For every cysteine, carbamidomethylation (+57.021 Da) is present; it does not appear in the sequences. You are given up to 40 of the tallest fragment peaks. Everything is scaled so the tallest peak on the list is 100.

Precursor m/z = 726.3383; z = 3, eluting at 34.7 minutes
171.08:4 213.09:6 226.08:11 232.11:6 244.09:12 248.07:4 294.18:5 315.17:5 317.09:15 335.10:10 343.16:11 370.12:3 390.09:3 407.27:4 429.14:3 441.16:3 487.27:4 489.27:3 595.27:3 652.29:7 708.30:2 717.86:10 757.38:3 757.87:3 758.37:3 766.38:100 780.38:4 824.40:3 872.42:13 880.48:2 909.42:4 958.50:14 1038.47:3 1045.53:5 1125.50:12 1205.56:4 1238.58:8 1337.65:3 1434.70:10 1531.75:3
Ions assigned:
y_13++	766.38
b_3-H2O	317.09
y_15++	872.42
y_9	1125.50
b_3	335.10
y_12	1434.70
y_12++	717.86
y_10	1238.58
y_5	652.29
int. PD	213.09
int. EKG	315.17
int. PPV	294.18
int. PPVI	407.27
int. SC	248.07
y_7	909.42
y_6	780.38
y_13-NH3++ isotope	758.37
y_8	1038.47
y_11	1337.65
y_13	1531.75
y_13-NH3++	757.87
y_4	595.27
y_13-H2O++	757.38
Candidate: SSCVPDPPVISEEKGPCYR
Est. probability: 99%
Modifications: only the fixed ones
Chemical formula: C92H145N25O32S2
Theoretical neutral mass: 2175.9929 Da
Bond coverage: 12 of 18
Termini: one end was not made by the enzyme

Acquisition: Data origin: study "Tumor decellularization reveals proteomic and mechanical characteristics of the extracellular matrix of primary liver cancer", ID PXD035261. Derived from Homo sapiens. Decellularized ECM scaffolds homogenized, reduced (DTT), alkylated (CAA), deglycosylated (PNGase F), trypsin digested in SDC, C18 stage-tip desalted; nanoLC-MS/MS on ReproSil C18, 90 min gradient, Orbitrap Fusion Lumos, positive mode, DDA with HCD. The enzyme used for digestion was trypsin. Spectra were recorded on Orbitrap Fusion Lumos using HCD fragmentation.